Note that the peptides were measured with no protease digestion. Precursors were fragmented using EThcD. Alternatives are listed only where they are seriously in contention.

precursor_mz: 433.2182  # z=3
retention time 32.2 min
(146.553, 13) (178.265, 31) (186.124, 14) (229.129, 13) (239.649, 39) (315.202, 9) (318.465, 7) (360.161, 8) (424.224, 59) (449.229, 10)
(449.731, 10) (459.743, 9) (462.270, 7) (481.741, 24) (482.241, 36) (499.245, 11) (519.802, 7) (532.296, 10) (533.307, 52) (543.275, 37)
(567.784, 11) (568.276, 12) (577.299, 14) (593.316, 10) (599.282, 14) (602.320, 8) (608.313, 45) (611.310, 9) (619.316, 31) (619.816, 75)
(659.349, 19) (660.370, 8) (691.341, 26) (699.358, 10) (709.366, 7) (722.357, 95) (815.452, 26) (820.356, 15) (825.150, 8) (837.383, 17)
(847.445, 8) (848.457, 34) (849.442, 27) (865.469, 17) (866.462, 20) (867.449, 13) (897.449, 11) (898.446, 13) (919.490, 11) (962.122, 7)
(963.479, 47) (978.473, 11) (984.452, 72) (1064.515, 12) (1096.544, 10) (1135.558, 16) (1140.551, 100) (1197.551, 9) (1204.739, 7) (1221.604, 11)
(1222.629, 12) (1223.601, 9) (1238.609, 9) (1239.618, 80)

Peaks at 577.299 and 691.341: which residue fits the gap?
For a gap of 114.042, the match is asparagine (N), with residue mass 114.043.

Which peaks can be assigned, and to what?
{"y3(2+)": 239.649, "z2": 315.202, "z6(2+)": 424.224, "z3": 462.270, "z7(2+)": 481.741, "z9(2+)": 567.784, "z4": 577.299, "y4": 593.316, "c5": 608.313, "z5": 691.341, "c6": 722.357, "b7": 820.356, "c7": 837.383, "z6": 847.445, "z7+H": 963.479, "y7": 978.473, "c8": 984.452, "z9+H": 1135.558, "c9": 1140.551}

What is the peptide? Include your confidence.
FATDRNDFRR (near certain, 99%)

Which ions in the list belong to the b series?
b7.